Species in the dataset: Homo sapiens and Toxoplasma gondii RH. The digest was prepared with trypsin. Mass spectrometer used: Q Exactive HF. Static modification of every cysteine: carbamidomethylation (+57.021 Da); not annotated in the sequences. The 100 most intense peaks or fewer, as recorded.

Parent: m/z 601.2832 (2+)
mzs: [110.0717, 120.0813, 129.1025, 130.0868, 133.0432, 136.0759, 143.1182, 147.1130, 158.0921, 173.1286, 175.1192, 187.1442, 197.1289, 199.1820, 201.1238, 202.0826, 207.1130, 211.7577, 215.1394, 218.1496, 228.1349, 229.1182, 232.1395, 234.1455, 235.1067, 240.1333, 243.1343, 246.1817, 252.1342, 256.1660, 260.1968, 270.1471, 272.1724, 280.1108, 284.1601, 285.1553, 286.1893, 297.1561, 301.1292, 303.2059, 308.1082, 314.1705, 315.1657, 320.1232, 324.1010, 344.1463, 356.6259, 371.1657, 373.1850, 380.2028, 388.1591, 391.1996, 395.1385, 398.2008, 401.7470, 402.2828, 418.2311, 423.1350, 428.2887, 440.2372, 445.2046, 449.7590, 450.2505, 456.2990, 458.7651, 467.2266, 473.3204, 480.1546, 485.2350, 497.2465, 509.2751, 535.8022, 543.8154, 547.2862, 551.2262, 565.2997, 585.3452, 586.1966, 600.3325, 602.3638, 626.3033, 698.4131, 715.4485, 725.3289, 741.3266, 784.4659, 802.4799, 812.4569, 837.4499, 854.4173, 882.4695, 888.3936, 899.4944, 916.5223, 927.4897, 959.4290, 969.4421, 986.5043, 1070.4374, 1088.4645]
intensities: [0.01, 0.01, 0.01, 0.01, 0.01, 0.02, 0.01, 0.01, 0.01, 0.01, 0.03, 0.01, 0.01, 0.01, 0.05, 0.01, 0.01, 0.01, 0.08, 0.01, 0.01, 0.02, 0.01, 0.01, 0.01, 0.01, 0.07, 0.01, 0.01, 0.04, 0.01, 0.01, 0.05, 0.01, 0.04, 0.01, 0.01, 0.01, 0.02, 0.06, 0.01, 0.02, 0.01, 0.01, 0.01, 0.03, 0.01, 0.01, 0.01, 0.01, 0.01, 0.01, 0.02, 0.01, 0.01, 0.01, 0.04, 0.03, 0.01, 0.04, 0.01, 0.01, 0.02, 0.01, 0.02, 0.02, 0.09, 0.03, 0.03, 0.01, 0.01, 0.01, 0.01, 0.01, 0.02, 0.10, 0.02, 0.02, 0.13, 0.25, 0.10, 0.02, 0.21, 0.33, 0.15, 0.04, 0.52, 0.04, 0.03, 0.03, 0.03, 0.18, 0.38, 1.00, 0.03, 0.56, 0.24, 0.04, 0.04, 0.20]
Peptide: LEAYCFDGVK
Confidence: 99%
Molecular formula: C54H80N12O17S
Error: +2.8 ppm
Share of listed intensity explained: 31%
Bond coverage: 9 of 9
Organism: Toxoplasma gondii
Order not fixed by the main ion series: none
Assigned peaks: 147.1130 y1, 246.1817 y2, 303.2059 y3, 418.2311 y4, 565.2997 y5, 725.3289 y6, 888.3936 y7, 959.4290 y8, 1088.4645 y9, 243.1343 b2, 314.1705 b3, 129.1025 y1-H2O, 130.0868 y1-NH3, 547.2862 y5-H2O, 215.1394 a2, 320.1232 int FDG, 395.1385 int AYC, 423.1350 int CFD, 480.1546 int CFDG, 586.1966 int YCFD, 120.0813 Imm-F, 133.0432 Imm-C(cam), 136.0759 Imm-Y